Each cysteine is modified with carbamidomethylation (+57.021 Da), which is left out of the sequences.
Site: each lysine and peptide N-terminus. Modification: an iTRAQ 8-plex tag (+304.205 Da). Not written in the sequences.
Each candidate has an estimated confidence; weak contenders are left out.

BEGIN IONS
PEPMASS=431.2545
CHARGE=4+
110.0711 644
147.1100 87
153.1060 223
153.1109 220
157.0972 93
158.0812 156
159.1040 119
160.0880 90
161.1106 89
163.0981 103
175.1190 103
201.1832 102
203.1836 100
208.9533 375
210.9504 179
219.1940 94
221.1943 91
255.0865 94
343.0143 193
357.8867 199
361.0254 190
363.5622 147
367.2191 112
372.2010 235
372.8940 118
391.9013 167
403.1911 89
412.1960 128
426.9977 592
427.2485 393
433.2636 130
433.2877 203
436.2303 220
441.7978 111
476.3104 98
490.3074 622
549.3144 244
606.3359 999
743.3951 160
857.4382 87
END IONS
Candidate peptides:
#1 QKNHGINFR	99%
Modifications: only the fixed ones | Mass error: -3.3 ppm | Intensity explained: 57% | Bonds covered: 6 of 8 | Neutral mass: 1720.989 Da | Residues whose order the peaks leave open: Q1-K2, N7-F8
Matched peaks: y1 at 175.1190; y3 at 436.2303; y4 at 549.3144; y5 at 606.3359; y6 at 743.3951; y6²⁺ at 372.2010; y7 at 857.4382; b2²⁺ at 433.2877; b3²⁺ at 490.3074; b4³⁺ at 372.8940; b5³⁺ at 391.9013; precursor-NH3⁴⁺ at 426.9977; imm H at 110.0711; precursor-NH3⁴⁺ iso1 at 427.2485

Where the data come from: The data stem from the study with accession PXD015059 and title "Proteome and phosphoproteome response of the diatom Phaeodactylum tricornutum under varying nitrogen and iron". The biological source of the sample is Phaeodactylum tricornutum. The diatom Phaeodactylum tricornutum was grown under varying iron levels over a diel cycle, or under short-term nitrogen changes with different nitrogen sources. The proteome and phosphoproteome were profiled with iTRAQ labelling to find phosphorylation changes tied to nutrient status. Analysis was carried out on LTQ Orbitrap Velos.